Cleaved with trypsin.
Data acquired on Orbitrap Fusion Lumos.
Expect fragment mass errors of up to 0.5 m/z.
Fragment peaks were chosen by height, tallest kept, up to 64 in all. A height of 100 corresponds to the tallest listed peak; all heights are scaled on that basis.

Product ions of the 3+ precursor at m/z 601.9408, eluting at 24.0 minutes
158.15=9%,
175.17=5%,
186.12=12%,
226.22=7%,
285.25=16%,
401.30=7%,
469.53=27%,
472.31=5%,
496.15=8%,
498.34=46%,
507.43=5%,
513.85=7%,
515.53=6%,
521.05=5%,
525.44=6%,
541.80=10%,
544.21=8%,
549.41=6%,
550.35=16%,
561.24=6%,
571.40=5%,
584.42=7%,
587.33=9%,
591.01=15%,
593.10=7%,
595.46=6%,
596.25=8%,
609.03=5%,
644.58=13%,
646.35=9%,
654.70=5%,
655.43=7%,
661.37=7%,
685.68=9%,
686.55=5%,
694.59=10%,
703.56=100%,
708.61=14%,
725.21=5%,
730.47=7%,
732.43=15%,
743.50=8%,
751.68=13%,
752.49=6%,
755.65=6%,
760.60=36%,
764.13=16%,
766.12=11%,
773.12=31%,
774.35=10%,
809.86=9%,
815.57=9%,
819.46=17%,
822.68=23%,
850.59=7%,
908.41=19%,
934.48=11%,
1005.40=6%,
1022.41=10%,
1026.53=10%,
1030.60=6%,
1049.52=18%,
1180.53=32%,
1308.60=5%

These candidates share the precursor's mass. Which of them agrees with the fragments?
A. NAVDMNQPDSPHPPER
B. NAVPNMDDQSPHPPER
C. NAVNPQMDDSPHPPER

Best fit: C
b and y ions matched in the spectrum: 12 for A, 13 for B and 20 for C.

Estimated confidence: very high, 99%
Peak assignments: 158.15 = a2+ or y1-NH3+, 175.17 = y1+, 186.12 = b2+, 285.25 = b3+, 401.30 = y3+, 469.53 = y12+++, 496.15 = b5+, 498.34 = y4+, 525.44 = y9++, 591.01 = y10++, 654.70 = y11++, 694.59 = y12-H2O++, 703.56 = y12++, 732.43 = y6+, 760.60 = y13++, 809.86 = y14++, 815.57 = b15++, 819.46 = y7+, 934.48 = y8+, 1049.52 = y9+, 1180.53 = y10+, 1308.60 = y11+